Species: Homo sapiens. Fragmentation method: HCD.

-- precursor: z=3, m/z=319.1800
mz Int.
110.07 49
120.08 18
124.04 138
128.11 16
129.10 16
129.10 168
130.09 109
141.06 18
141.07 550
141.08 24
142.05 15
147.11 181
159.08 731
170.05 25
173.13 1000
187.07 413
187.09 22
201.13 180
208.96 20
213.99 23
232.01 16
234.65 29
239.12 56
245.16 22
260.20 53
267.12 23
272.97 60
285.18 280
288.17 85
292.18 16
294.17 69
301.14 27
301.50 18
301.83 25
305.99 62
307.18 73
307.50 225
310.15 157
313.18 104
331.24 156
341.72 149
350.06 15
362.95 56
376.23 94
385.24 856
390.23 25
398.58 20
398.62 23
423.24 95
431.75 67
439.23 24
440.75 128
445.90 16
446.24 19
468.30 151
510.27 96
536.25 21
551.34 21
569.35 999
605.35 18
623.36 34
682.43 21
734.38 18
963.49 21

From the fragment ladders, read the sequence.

A neutral mass of 954.518 Da follows from the precursor at m/z 319.1800 with charge 3+.

The y-ion series, read from the C-terminus, with a start of 19.018 (water plus a proton):
y1 147.11: +128.09 = K
y2 260.20: +113.09 = L/I
y3 331.24: +71.04 = A
y4 468.30: +137.06 = H
y5 569.35: +101.05 = T
y6 682.43: +113.08 = L/I
Between the last y ion and the whole peptide (MH+): 273.10 = a mass that would fit C(+57.02) + L/I, or S + W

That gives (273.10 Da)LTHALK; these steps do not settle the rest. Each L may be isoleucine.

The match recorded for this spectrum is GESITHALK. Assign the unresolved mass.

273.10 = GES (calculated 273.096)
Total: 954.513 Da calculated, 954.518 Da from the precursor.

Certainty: very strong
Ion assignments:
110.07 immonium H
129.10 y1-18
130.09 y1-17
147.11 y1
159.08 a2
173.13 internal SI-28
187.07 b2
201.13 internal SI
234.65 y4^2+
239.12 internal TH
260.20 y2
285.18 y5^2+
310.15 internal THA
313.18 p-18^3+
331.24 y3
341.72 y6^2+
376.23 y7-18^2+
385.24 y7^2+
423.24 internal ITHA
440.75 y8-18^2+
468.30 y4
551.34 y5-18
569.35 y5
682.43 y6